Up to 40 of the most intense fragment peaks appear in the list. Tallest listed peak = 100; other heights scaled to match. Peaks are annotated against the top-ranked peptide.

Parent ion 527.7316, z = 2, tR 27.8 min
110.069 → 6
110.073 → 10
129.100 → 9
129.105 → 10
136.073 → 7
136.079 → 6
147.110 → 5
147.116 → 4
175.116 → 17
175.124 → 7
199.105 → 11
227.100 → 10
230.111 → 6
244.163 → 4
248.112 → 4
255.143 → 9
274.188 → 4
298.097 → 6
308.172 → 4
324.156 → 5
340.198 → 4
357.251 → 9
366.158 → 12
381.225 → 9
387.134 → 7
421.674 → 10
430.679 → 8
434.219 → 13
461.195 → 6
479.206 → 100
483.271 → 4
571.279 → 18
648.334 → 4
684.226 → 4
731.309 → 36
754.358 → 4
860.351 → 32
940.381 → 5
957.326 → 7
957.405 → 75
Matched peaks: 175.116 y1+ | 274.188 y2+ | 434.219 y3+ | 571.279 y4+ | 731.309 y5+ | 366.158 y5++ | 860.351 y6+ | 430.679 y6++ | 957.405 y7+ | 479.206 y7++ | 324.156 b3+ | 421.674 y6-H2O++ | 940.381 y7-NH3+ | 298.097 internal C(cam)H | 387.134 internal PEC(cam) | 684.226 internal PEC(cam)HC(cam) | 110.073 imm(H)
Top hit: PPEC(cam)HC(cam)VR - confident
Modifications: carbamidomethylation on C4 and carbamidomethylation on C6
Formula: C42H67N15O13S2
Calculated mass: 1053.4484 Da
Error: +0.2 ppm
Intensity explained: 71%
Taxon: Homo sapiens
Residues whose order the peaks leave open: none

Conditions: This sample is of Homo sapiens origin. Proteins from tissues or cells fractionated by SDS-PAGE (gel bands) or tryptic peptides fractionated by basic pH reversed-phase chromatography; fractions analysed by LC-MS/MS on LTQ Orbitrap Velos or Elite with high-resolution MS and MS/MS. Conditions of this sample: clinical group: histologically normal; time: adult; material: frontal cortex; extract: basic reversed-phase peptide fractionation; method: basic reversed-phase fractionation, LTQ Orbitrap Elite; fraction: 02. The method of fragmentation was HCD.